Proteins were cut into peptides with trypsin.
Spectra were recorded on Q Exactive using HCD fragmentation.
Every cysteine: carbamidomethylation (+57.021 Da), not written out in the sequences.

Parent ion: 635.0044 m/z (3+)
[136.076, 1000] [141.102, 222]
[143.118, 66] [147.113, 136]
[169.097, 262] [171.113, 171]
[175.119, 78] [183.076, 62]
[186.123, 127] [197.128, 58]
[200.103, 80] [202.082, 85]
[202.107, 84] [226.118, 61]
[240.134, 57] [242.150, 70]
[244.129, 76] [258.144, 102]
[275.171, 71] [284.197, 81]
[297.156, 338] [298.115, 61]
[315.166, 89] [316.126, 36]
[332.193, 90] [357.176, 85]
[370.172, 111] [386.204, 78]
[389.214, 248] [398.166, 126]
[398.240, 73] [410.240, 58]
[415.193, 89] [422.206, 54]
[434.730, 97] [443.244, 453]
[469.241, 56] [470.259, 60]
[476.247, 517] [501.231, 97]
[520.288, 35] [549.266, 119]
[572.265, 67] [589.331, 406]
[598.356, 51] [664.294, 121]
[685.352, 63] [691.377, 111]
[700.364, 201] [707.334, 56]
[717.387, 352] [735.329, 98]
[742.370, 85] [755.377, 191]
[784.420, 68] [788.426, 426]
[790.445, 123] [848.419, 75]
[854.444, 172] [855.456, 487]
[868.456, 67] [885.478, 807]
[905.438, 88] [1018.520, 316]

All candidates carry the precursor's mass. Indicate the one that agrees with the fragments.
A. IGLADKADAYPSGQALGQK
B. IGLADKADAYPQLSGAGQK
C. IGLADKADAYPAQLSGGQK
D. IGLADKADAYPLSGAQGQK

The answer is C. Matched b and y ions: 13 for A, 13 for B, 17 for C and 13 for D.

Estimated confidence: 0.99
Ion assignments:
imm(Y)	136.076
int. PA-CO	141.102
a2	143.118
y1	147.113
int. PA	169.097
b2	171.113
int. AQ	200.103
int. QL	242.150
int. DK	244.129
y2-NH3	258.144
y2	275.171
b3	284.197
int. PAQ	297.156
y3-NH3	315.166
y3	332.193
int. GLAD	357.176
y8-NH3²⁺	386.204
y4	389.214
int. PAQL	410.240
y9-NH3²⁺	434.730
y9²⁺	443.244
b5	470.259
y5	476.247
y6	589.331
b6	598.356
y7-NH3	700.364
y7	717.387
b8	784.420
y8	788.426
b9	855.456
y9-NH3	868.456
y9	885.478
b10	1018.520
Likely interfering peptide: GGSNVVGYLM[+15.9949]QK, 2+, precursor 634.82. Ions: b3 202.082, b4 316.126, b5 415.193, y3 422.206, y6 755.377, y7 854.444